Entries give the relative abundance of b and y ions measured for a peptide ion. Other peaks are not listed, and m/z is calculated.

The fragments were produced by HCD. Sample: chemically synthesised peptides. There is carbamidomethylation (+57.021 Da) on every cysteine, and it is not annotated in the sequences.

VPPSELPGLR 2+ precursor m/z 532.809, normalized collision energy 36
(175.119, 6) "y1"
(197.128, 13) "b2"
(278.184, 1) "y5^2"
(288.203, 1) "y2"
(294.181, 1) "b3"
(345.224, 1) "y3"
(381.213, 1) "b4"
(434.748, 32) "y8^2"
(442.277, 19) "y4"
(483.274, 78) "y9^2"
(555.361, 14) "y5"
(623.340, 1) "b6"
(684.404, 7) "y6"
(771.436, 20) "y7"
(868.489, 100) "y8"
(965.541, 3) "y9"

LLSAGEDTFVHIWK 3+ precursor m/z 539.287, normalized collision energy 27
(147.113, 6) "y1"
(227.175, 30) "b2"
(292.171, 1) "y4^2"
(314.207, 4) "b3"
(333.192, 17) "y2"
(341.705, 1) "y5^2"
(385.245, 1) "b4"
(415.240, 1) "y6^2"
(442.266, 1) "b5"
(446.276, 7) "y3"
(465.763, 3) "y7^2"
(523.277, 4) "y8^2"
(583.335, 14) "y4"
(585.793, 1) "b11^2"
(587.798, 3) "y9^2"
(616.309, 35) "y10^2"
(651.828, 18) "y11^2"
(682.404, 10) "y5"
(686.336, 9) "b7"
(695.344, 100) "y12^2"
(751.886, 13) "y13^2"
(829.472, 8) "y6"
(930.520, 8) "y7"
(1045.547, 12) "y8"
(1170.579, 1) "b11"
(1174.589, 2) "y9"
(1231.611, 9) "y10"
(1302.648, 1) "y11"
(1389.680, 1) "y12"

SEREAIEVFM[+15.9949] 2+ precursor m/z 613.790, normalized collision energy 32
(166.053, 80) "y1"
(217.082, 1) "b2"
(313.122, 67) "y2"
(343.677, 1) "b6^2"
(373.183, 2) "b3"
(408.198, 2) "b7^2"
(412.190, 3) "y3"
(457.733, 1) "b8^2"
(502.226, 3) "b4"
(541.233, 1) "y4"
(573.263, 8) "b5"
(686.347, 16) "b6"
(815.389, 100) "b7"
(914.458, 57) "b8"
(1061.526, 23) "b9"

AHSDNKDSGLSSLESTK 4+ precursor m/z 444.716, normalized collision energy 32
(147.113, 58) "y1"
(209.103, 79) "b2"
(248.160, 31) "y2"
(289.163, 7) "y5^2"
(296.135, 8) "b3"
(335.193, 63) "y3"
(384.667, 10) "b7^2"
(411.162, 15) "b4"
(428.183, 3) "b8^2"
(456.694, 27) "b9^2"
(464.235, 100) "y4"
(481.223, 4) "b14^3"
(525.205, 6) "b5"
(577.319, 47) "y5"
(653.300, 5) "b6"
(656.810, 3) "b13^2"
(664.351, 37) "y6"
(751.383, 17) "y7"
(768.327, 8) "b7"
(912.381, 4) "b9"

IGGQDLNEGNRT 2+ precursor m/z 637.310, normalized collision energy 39
(120.066, 25) "y1"
(171.113, 61) "b2"
(228.134, 17) "b3"
(276.167, 18) "y2"
(356.193, 12) "b4"
(447.231, 67) "y4"
(576.274, 38) "y5"
(690.317, 100) "y6"
(803.401, 57) "y7"
(918.428, 47) "y8"
(1103.508, 14) "y10"
(1160.529, 63) "y11"

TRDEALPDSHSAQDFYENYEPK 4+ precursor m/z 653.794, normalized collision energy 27
(147.113, 4) "y1"
(244.166, 31) "y2"
(287.135, 2) "b5^2"
(343.677, 3) "b6^2"
(373.208, 4) "y3"
(471.714, 9) "y7^2"
(502.226, 3) "b4"
(508.562, 2) "b14^3"
(536.271, 7) "y4"
(545.248, 2) "y8^2"
(561.762, 2) "b10^2"
(573.263, 30) "b5"
(605.278, 3) "b11^2"
(640.797, 5) "b12^2"
(642.943, 4) "y16^3"
(650.314, 24) "y5"
(686.347, 28) "b6"
(704.826, 11) "b13^2"
(762.340, 100) "b14^2"
(779.357, 38) "y6"
(790.337, 3) "b20^3"
(835.874, 53) "b15^2"
(898.427, 5) "b8"
(915.384, 1) "y15^2"
(917.406, 10) "b16^2"
(942.420, 23) "y7"
(963.911, 10) "y16^2"
(981.927, 3) "b17^2"
(1038.948, 2) "b18^2"
(1089.489, 1) "y8"
(1122.517, 1) "b10"
(1204.516, 1) "y9"

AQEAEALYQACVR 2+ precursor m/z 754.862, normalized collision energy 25
(175.119, 11) "y1"
(200.103, 45) "b2"
(274.187, 6) "y2"
(329.146, 30) "b3"
(400.183, 11) "b4"
(434.218, 15) "y3"
(505.255, 28) "y4"
(529.225, 10) "b5"
(600.262, 16) "b6"
(633.314, 36) "y5"
(655.314, 3) "y11^2"
(713.346, 17) "b7"
(719.343, 3) "y12^2"
(796.377, 100) "y6"
(876.410, 7) "b8"
(909.461, 53) "y7"
(980.498, 71) "y8"
(1004.468, 2) "b9"
(1075.505, 2) "b10"
(1109.541, 48) "y9"
(1180.578, 43) "y10"
(1309.620, 53) "y11"

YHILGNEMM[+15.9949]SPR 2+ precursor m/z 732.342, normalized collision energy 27
(175.119, 2) "y1"
(272.172, 3) "y2"
(301.130, 100) "b2"
(359.204, 2) "y3"
(414.206, 61) "b7^2"
(414.214, 61) "b3"
(506.239, 2) "y4"
(527.298, 15) "b4"
(582.281, 2) "y10^2"
(584.319, 4) "b5"
(637.280, 6) "y5"
(645.286, 2) "b11^2"
(650.810, 28) "y11^2"
(698.362, 2) "b6"
(766.322, 4) "y6"
(880.365, 8) "y7"
(937.387, 48) "y8"
(1050.471, 60) "y9"
(1105.480, 2) "b9"
(1163.555, 63) "y10"